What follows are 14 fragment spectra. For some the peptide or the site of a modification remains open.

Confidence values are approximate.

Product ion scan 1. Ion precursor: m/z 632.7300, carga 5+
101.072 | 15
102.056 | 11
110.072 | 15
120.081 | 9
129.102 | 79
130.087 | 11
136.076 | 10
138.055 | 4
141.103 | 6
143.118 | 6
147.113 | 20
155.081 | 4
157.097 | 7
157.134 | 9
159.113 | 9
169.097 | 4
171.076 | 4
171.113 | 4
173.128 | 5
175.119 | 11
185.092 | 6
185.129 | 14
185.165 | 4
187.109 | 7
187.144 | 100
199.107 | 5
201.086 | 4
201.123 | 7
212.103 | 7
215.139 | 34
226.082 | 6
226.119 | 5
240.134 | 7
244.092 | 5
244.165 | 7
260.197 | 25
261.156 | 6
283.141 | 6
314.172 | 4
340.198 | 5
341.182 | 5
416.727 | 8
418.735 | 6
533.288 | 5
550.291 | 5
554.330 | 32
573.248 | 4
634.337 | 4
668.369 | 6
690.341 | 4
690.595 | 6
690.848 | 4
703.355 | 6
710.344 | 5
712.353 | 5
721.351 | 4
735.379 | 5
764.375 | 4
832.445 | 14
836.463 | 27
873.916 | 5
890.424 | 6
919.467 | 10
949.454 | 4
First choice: TLVSPNKAETKKDPEDTGAEKSPTTSADLK picked at isotope +1
Conf.: 90%
Modified residues: none
Formula: C133H224N36O52
From protein: Breast carcinoma-amplified sequence 1 (BCAS1, O75363)
Residues whose order the peaks leave open: T1-L2, V3-D13, P14-D16, T17-K21, S26-D28
Labelled peaks:
102.056,immonium E
129.102,y1-H2O
130.087,y1-NH3
147.113,y1
187.144,a2
215.139,b2
260.197,y2
340.198,int. PNK
341.182,int. KDP
416.727,y8^2+
533.288,y5
573.248,int. PTTSAD
634.337,y6
703.355,y14^2+
735.379,y7
832.445,y8
873.916,y17^2+
919.467,y9

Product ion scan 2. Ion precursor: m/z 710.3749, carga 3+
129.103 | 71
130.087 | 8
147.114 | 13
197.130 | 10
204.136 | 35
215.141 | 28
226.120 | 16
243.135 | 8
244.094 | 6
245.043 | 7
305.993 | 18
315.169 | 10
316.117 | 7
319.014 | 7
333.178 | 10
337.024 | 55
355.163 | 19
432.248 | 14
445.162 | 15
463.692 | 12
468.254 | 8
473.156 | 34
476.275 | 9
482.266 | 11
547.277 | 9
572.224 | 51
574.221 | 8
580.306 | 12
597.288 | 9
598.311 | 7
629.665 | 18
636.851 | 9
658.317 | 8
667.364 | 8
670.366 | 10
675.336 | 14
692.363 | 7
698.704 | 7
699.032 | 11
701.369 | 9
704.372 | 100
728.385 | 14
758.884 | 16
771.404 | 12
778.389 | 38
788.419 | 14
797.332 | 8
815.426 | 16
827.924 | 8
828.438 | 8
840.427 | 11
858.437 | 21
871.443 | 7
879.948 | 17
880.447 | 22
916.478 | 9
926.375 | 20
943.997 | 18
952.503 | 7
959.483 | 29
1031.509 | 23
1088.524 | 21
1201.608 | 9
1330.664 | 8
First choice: EIKELN(deam)ELKDQIQDVEGK
Conf.: 99%
Modified residues: deamidation on N6
Formula: C91H153N23O35
Precursor error: +6.1 ppm
From protein: Leucine-rich repeat flightless-interacting protein 1 (LRRFIP1, Q32MZ4)
Residues whose order the peaks leave open: none
Labelled peaks:
129.103,y1-H2O
130.087,y1-NH3
147.114,y1
204.136,y2
215.141,a2
243.135,b2
244.094,int. DQ
315.169,y3-H2O
333.178,y3
432.248,y4
482.266,b4-H2O
547.277,y5
580.306,y10^2+
629.665,y16^3+
636.851,y11^2+
667.364,y17^3+
675.336,y6
692.363,y12-H2O^2+
701.369,y12^2+
704.372,parent-H2O^3+
728.385,b6
758.884,y13^2+
788.419,y7
815.426,y14^2+
840.427,b14-H2O^2+
879.948,y15^2+
880.447,y15^2+ 13C
916.478,y8
943.997,y16^2+
952.503,b8-H2O
1031.509,y9

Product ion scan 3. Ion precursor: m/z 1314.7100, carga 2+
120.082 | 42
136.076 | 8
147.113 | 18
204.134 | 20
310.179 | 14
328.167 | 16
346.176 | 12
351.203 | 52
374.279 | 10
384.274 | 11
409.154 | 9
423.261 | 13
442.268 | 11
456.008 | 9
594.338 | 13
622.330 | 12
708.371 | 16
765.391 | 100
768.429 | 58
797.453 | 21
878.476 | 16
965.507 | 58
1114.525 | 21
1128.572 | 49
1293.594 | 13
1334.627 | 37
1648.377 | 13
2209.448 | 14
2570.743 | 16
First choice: (carb)-VLVTGAAGQIAYSLLYSIGNGSVFGK
Conf.: 90%
Modified residues: carbamylation on the N-terminus
Formula: C120H190N30O36
Precursor error: +3.6 ppm
From protein: Malate dehydrogenase, cytoplasmic (MDH1, P40925)
Residues whose order the peaks leave open: V1-L15, N20-V23
Labelled peaks:
120.082,immonium F
136.076,immonium Y
147.113,y1
204.134,y2
351.203,y3
708.371,y7
765.391,y8
878.476,y9
965.507,y10
1128.572,y11

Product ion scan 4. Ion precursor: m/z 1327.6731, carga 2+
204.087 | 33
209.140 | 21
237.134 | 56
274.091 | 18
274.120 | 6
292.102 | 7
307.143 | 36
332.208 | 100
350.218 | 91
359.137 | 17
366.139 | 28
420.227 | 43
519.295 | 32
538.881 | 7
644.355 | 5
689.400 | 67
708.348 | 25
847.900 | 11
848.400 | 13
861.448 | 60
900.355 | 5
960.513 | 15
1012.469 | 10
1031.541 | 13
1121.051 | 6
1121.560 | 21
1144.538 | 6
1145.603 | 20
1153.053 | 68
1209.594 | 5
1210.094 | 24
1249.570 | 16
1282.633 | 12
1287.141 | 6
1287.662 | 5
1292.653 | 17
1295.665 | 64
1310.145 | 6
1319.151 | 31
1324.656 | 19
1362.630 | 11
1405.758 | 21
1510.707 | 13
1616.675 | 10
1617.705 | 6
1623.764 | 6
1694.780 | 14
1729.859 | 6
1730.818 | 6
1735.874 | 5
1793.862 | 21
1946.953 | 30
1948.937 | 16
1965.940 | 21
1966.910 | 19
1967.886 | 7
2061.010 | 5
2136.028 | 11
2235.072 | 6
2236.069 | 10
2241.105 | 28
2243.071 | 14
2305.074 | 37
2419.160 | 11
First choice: no reliable match

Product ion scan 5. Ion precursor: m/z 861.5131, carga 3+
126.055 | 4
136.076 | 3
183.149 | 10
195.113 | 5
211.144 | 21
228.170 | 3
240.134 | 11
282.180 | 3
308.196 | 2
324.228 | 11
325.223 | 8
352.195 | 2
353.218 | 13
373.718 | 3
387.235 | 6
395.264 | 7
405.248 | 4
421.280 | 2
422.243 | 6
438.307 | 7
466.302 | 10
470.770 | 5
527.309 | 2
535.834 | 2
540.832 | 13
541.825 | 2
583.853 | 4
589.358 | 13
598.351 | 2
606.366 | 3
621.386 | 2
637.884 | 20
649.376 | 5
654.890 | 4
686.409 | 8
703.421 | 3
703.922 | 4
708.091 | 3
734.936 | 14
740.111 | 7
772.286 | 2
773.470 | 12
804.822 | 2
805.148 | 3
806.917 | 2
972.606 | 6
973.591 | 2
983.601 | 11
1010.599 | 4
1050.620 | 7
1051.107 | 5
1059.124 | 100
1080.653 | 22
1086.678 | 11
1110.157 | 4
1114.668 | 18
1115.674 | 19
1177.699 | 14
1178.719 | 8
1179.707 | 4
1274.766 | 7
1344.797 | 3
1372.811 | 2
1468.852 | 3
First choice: AAPLLPPGARGLPPPPPPLPPPLPPR
Conf.: 90%
Modified residues: none
Formula: C125H200N32O27
Precursor error: -3.3 ppm
From protein: Probable E3 ubiquitin-protein ligase DTX3 (DTX3, Q8N9I9)
Residues whose order the peaks leave open: A1-P3, P7-L12, P18-L19, L23-R26
Labelled peaks:
183.149,int. PL-CO
195.113,int. PP
211.144,int. PL
240.134,b3
282.180,int. APL
308.196,int. LPP
324.228,int. PLL
325.223,a4
352.195,y3-NH3
353.218,b4
387.235,y7^2+
395.264,int. APLL
405.248,int. LPPP
421.280,int. PLLP
438.307,a5
466.302,b5
540.832,y10^2+
589.358,y11^2+
606.366,b13^2+
637.884,y12^2+
654.890,b14^2+
686.409,y13^2+
703.421,b15^2+
703.922,b15^2+ 13C
734.936,y14^2+
773.470,y7
983.601,y9
1010.599,y20^2+
1050.620,y21-NH3^2+
1051.107,b22^2+
1059.124,y21^2+
1080.653,y10
1086.678,a12
1114.668,b12
1115.674,y22^2+
1177.699,y11
1274.766,y12
1468.852,y14

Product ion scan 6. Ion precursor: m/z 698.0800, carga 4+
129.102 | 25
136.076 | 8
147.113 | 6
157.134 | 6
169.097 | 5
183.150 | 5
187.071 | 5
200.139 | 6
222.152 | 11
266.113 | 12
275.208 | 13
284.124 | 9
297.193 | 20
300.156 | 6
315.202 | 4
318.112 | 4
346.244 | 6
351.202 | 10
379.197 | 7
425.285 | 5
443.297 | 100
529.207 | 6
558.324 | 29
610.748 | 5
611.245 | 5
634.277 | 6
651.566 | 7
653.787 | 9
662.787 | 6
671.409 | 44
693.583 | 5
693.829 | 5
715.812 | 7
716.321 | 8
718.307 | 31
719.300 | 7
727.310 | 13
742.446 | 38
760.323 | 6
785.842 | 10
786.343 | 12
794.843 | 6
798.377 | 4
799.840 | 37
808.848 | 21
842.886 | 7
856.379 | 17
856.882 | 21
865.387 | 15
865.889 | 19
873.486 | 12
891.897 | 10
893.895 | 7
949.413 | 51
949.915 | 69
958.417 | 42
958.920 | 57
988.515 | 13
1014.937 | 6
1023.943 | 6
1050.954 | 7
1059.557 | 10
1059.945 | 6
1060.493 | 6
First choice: EGPLMDMRQHEEYIADMALDPAKK picked at isotope +1
Conf.: 90%
Modified residues: none
Formula: C119H190N32O39S3
From protein: WD repeat-containing protein 55 (WDR55, Q9H6Y2)
Residues whose order the peaks leave open: E1-G2, L4-E11
Labelled peaks:
129.102,y1-H2O
136.076,immonium Y
147.113,y1
169.097,int. PA
187.071,b2
200.139,int. AK
222.152,y4^2+
266.113,b3-H2O
275.208,y2
284.124,b3
297.193,int. PAK
300.156,int. IAD
318.112,int. ADM
346.244,y3
379.197,b4-H2O
425.285,y4-H2O
443.297,y4
558.324,y5
653.787,b11-H2O^2+
662.787,b11^2+
671.409,y6
693.583,parent-NH3^4+
693.829,parent-NH3^4+ 13C
718.307,b12-H2O^2+
727.310,b12^2+
742.446,y7
799.840,b13-H2O^2+
808.848,b13^2+
856.379,b14-H2O^2+
856.882,b14-NH3^2+
865.387,b14^2+
865.889,b14^2+ 13C
873.486,y8
891.897,b15-H2O^2+
949.413,b16-H2O^2+
949.915,b16-H2O^2+ 13C
958.417,b16^2+
958.920,b16^2+ 13C
988.515,y9
1014.937,b17-H2O^2+
1023.943,b17^2+
1050.954,b18-NH3^2+
1059.557,y10

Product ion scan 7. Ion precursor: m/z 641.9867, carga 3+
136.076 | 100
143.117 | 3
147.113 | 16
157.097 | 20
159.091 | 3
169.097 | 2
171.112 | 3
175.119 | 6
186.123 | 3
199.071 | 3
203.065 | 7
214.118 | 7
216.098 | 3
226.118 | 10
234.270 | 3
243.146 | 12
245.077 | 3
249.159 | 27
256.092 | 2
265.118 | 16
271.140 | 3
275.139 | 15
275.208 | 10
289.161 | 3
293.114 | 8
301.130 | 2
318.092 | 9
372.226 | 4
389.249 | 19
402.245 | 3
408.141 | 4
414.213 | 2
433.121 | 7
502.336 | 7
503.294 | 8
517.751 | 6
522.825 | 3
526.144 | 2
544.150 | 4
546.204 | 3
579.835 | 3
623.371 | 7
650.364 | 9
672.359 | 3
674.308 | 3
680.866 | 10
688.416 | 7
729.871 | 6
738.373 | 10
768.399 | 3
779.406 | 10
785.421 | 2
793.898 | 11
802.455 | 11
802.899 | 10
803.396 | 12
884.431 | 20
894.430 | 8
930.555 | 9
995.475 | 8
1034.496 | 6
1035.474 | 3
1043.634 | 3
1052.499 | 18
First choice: (carb)-LYEDSDDLKNWINKK
Conf.: 99%
Modified residues: carbamylation on the N-terminus
Formula: C85H130N22O29
Precursor error: +0.4 ppm
From protein: Spectrin alpha chain, erythrocytic 1 (SPTA1, P02549)
Residues whose order the peaks leave open: S5-D6
Labelled peaks:
136.076,immonium Y
147.113,y1
157.097,b1
159.091,immonium W
203.065,int. DS
243.146,int. KN
245.077,int. ED
265.118,int. YE-CO
275.208,y2
293.114,int. YE
301.130,int. NW
318.092,int. DSD
372.226,y3-NH3
389.249,y3
408.141,int. YED
414.213,int. NWI
433.121,int. DSDD
502.336,y4
579.835,y9^2+
680.866,y11^2+
688.416,y5
729.871,y12-NH3^2+
738.373,y12^2+
793.898,y13-H2O^2+
802.455,y6
802.899,y13^2+
803.396,y13^2+ 13C
884.431,y14^2+
930.555,y7
1043.634,y8

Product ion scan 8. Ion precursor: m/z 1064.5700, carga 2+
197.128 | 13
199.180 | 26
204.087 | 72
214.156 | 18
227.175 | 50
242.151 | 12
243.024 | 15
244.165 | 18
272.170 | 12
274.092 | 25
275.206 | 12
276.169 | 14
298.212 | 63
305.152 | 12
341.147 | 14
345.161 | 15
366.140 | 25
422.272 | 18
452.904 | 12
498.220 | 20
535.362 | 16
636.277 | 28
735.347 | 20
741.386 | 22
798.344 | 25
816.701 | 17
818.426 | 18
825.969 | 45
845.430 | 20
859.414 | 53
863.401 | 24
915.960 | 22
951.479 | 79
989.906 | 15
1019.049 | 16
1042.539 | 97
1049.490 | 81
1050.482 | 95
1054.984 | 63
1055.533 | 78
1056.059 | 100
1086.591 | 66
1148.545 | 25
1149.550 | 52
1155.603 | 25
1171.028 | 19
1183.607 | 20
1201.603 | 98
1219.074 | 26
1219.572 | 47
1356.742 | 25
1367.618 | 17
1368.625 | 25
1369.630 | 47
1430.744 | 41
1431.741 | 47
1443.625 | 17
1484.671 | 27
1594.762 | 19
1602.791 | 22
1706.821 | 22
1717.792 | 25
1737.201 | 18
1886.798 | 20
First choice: IIALDGDTKN(deam)STFSEIFKK
Conf.: 99%
Modified residues: deamidation on N10
Formula: C96H154N22O32
Precursor error: +7.3 ppm
From protein: Transketolase (TKT, P29401)
Residues whose order the peaks leave open: G6-D7, T8-K9, S11-E15
Labelled peaks:
199.180,a2
227.175,b2
275.206,y2
298.212,b3
422.272,y3
535.362,y4
859.414,y15^2+
915.960,y16^2+
951.479,y17^2+
1042.539,b10
1056.059,parent-NH3^2+
1086.591,y9
1183.607,y10-H2O
1201.603,y10
1430.744,y12
1431.741,y12 13C
1602.791,y14
1706.821,b16

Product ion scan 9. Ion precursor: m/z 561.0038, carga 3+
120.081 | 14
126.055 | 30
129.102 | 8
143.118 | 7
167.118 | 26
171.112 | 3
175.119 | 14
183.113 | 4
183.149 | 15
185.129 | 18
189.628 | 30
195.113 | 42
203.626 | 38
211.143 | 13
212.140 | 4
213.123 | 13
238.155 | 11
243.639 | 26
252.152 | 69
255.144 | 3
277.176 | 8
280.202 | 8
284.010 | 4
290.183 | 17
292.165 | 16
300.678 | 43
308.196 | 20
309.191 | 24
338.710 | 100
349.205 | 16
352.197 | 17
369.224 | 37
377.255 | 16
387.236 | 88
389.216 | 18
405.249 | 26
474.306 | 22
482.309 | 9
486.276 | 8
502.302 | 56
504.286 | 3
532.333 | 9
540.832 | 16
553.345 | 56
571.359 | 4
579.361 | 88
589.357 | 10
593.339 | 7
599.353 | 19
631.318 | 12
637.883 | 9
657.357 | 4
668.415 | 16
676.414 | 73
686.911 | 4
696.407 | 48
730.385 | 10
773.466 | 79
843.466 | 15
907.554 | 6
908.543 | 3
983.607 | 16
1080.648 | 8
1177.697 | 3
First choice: (ac)-GLPPPPPPLPPPLPPR
Conf.: 90%
Modified residues: acetylation on the N-terminus
Formula: C83H129N19O18
Precursor error: +7.9 ppm
From protein: Probable E3 ubiquitin-protein ligase DTX3 (DTX3, Q8N9I9)
Residues whose order the peaks leave open: G1-L2, P8-L9
Labelled peaks:
175.119,y1
183.149,int. LP-CO
185.129,a2
195.113,b2-H2O
211.143,int. LP
213.123,b2
255.144,y2-NH3
290.183,y5^2+
292.165,b3-H2O
308.196,int. LPP
338.710,y6^2+
352.197,y3-NH3
369.224,y3
387.236,y7^2+
389.216,b4-H2O
405.249,int. LPPP
482.309,y4
486.276,b5-H2O
502.302,int. PPPPL
504.286,b5
540.832,y10^2+
579.361,y5
589.357,y11^2+
599.353,int. PPPPPL
637.883,y12^2+
676.414,y6
773.466,y7
983.607,y9
1080.648,y10
1177.697,y11

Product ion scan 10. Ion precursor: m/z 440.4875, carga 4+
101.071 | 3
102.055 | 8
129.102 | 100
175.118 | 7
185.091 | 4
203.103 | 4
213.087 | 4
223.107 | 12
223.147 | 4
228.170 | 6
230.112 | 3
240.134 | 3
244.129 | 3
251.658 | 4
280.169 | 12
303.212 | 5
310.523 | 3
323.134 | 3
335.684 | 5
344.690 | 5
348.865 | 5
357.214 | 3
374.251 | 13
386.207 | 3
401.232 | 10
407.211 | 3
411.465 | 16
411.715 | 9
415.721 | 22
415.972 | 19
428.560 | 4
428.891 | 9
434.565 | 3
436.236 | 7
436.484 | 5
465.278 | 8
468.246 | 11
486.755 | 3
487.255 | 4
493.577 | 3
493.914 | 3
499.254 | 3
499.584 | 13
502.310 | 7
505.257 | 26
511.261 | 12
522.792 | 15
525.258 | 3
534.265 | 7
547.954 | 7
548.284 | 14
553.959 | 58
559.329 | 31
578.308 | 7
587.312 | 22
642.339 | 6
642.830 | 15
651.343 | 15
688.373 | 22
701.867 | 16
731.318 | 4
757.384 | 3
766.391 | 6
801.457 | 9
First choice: VKETQEDKLEGGAAKR
Conf.: 99%
Modified residues: none
Formula: C73H127N23O27
Precursor error: -3.6 ppm
From protein: Band 4.1-like protein 2 (EPB41L2, O43491)
Residues whose order the peaks leave open: none
Labelled peaks:
101.071,immonium Q
102.055,immonium E
175.118,y1
223.147,y4^2+
228.170,b2
230.112,int. TQ
244.129,int. DK
251.658,y5^2+
280.169,y6^2+
303.212,y2
310.523,y9^3+
335.684,y7-H2O^2+
344.690,y7^2+
348.865,y10^3+
357.214,b3
374.251,y3
401.232,y8^2+
415.721,y15^4+
415.972,y15^4+ 13C
434.565,y12^3+
436.236,parent-NH3^4+
436.484,parent-NH3^4+ 13C
465.278,y9^2+
468.246,y13^3+
502.310,y5
511.261,y14^3+
522.792,y10^2+
553.959,y15^3+
559.329,y6
578.308,y11-H2O^2+
587.312,y11^2+
642.339,y12-H2O^2+
642.830,y12-NH3^2+
651.343,y12^2+
688.373,y7
701.867,y13^2+
757.384,y14-H2O^2+
766.391,y14^2+
801.457,y8

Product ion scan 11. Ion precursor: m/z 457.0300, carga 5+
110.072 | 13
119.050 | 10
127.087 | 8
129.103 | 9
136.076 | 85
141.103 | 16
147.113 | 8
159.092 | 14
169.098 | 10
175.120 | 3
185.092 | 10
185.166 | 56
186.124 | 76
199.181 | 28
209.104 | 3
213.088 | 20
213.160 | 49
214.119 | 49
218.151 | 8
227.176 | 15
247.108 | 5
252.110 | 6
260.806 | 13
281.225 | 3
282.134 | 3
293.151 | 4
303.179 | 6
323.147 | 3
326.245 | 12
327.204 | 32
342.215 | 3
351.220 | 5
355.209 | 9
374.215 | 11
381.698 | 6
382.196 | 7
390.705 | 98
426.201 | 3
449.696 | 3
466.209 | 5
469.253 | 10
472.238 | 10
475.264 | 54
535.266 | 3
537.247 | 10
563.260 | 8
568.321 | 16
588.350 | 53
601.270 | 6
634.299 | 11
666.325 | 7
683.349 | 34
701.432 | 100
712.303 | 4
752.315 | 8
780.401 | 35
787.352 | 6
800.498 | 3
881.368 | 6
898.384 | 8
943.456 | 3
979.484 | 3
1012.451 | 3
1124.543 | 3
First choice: NVIIWGNHSSTQYPDVNHAK picked at isotope +1
Conf.: 90%
Modified residues: none
Formula: C101H150N30O31
From protein: Malate dehydrogenase, cytoplasmic (MDH1, P40925)
Residues whose order the peaks leave open: N1-V2, I4-Q12
Labelled peaks:
110.072,immonium H
129.103,y1-H2O
136.076,immonium Y
147.113,y1
159.092,immonium W
185.092,int. PD-CO
185.166,int. VI-CO
186.124,a2
199.181,int. II-CO
209.104,int. HA
213.088,int. PD
213.160,int. VI
214.119,b2
218.151,y2
227.176,int. II
252.110,int. NH
260.806,y7^3+
323.147,int. NHA
326.245,int. VII
327.204,b3
355.209,y3
381.698,y7-H2O^2+
382.196,y7-NH3^2+
390.705,y7^2+
426.201,int. PDVN
466.209,int. DVNH
469.253,y4
472.238,y8^2+
563.260,int. PDVNH
568.321,y5
634.299,int. PDVNHA
666.325,y6-NH3
683.349,y6
780.401,y7

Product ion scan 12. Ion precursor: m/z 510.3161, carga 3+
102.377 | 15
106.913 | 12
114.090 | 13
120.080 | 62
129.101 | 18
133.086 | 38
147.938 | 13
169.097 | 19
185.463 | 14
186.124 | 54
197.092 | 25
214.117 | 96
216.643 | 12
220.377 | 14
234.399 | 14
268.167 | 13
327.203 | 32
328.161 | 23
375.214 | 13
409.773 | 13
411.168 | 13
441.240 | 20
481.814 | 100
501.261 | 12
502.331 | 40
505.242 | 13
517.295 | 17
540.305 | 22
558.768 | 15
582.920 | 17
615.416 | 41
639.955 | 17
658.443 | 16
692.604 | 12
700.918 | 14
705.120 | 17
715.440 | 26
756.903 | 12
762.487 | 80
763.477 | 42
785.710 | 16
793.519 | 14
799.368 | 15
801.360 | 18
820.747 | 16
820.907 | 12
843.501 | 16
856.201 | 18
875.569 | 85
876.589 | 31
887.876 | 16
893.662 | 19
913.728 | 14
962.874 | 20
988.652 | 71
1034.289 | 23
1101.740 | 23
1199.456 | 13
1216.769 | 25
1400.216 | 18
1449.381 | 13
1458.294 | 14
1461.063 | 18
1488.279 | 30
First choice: VNVN(deam)LLIFLLNKK
Conf.: 95%
Modified residues: deamidation on N4
Formula: C73H125N17O18
Precursor error: -8.1 ppm
Residues whose order the peaks leave open: L10-K13
Labelled peaks:
120.080,immonium F
129.101,y1-H2O
186.124,a2
197.092,b2-NH3
214.117,b2
502.331,y4
615.416,y5
715.440,y12^2+
762.487,y6
875.569,y7
988.652,y8
1101.740,y9
1216.769,y10

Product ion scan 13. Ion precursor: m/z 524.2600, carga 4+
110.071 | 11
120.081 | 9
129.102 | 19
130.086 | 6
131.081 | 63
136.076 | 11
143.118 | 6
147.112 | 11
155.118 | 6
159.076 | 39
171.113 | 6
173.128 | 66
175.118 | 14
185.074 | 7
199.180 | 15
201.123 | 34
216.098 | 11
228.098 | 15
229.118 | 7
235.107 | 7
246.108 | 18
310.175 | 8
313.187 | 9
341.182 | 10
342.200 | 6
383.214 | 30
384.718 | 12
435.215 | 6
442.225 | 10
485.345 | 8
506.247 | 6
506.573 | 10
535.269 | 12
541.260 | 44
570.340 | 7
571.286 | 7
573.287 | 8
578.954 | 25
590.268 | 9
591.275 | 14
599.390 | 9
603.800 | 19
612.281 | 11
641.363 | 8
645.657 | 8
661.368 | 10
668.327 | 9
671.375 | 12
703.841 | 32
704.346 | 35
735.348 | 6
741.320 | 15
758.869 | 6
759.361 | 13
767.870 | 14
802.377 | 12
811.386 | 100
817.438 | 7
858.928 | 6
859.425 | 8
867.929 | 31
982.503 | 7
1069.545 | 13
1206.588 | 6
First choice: SASLISQAEHSLKENDHAR picked at isotope +1
Conf.: 90%
Modified residues: none
Formula: C86H141N29O32
From protein: E3 ubiquitin-protein ligase Midline-1 (MID1, O15344)
Residues whose order the peaks leave open: S1-A2, N15-D16, H17-A18
Labelled peaks:
110.071,immonium H
131.081,a2
159.076,b2
173.128,int. SL-CO
175.118,y1
201.123,int. SL
216.098,int. SQ
228.098,b3-H2O
246.108,b3
341.182,b4-H2O
383.214,y3
435.215,y7^2+
535.269,y9^2+
541.260,y14^3+
578.954,y15^3+
603.800,y10^2+
612.281,y5
645.657,y17^3+
668.327,y11^2+
703.841,y12^2+
704.346,y12^2+ 13C
741.320,y6
758.869,y13-H2O^2+
759.361,y13-NH3^2+
767.870,y13^2+
802.377,y14-H2O^2+
811.386,y14^2+
858.928,y15-H2O^2+
859.425,y15-H2O^2+ 13C
867.929,y15^2+
982.503,y8
1069.545,y9
1206.588,y10

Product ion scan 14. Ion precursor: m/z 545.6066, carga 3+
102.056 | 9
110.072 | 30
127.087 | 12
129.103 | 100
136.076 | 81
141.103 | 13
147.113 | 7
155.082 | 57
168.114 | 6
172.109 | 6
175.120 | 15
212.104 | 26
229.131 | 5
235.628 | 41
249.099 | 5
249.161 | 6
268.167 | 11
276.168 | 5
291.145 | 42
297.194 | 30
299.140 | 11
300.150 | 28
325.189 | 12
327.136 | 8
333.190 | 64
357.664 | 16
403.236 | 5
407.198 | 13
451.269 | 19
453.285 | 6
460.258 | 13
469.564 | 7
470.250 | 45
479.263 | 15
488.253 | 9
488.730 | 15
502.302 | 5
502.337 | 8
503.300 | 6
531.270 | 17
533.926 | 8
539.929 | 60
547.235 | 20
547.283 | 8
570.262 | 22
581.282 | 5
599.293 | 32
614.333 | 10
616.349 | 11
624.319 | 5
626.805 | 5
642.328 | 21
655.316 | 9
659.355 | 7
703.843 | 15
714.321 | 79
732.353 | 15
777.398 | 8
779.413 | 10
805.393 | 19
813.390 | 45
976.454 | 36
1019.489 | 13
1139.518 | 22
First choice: (carb)-KGPGLYYVDEHGTR
Conf.: 99%
Modified residues: carbamylation on the N-terminus
Formula: C72H107N21O23
Precursor error: +8.0 ppm
From protein: Proteasome subunit beta type-8 (PSMB8, P28062)
Residues whose order the peaks leave open: none
Labelled peaks:
102.056,immonium E
110.072,immonium H
136.076,immonium Y
155.082,b3-NH3^2+
172.109,b1
175.120,y1
212.104,b2-NH3
229.131,b2
235.628,y4^2+
268.167,int. PGL
276.168,y2
291.145,y5-H2O^2+
299.140,int. YY-CO
300.150,y5^2+
325.189,int. GPGL
327.136,int. YY
333.190,y3
357.664,y6^2+
407.198,y7^2+
469.564,y12^3+
470.250,y4
479.263,b5-NH3
488.730,y8^2+
539.929,parent-NH3^3+
570.262,y9^2+
581.282,y5-H2O
599.293,y5
626.805,y10^2+
642.328,b6-NH3
655.316,y11^2+
659.355,b6
703.843,y12^2+
714.321,y6
732.353,y13^2+
805.393,b7-NH3
813.390,y7
976.454,y8
1019.489,b9-NH3
1139.518,y9

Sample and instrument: The biological material was derived from Homo sapiens. The digestion used trypsin. The technique used to fragment the peptides was HCD.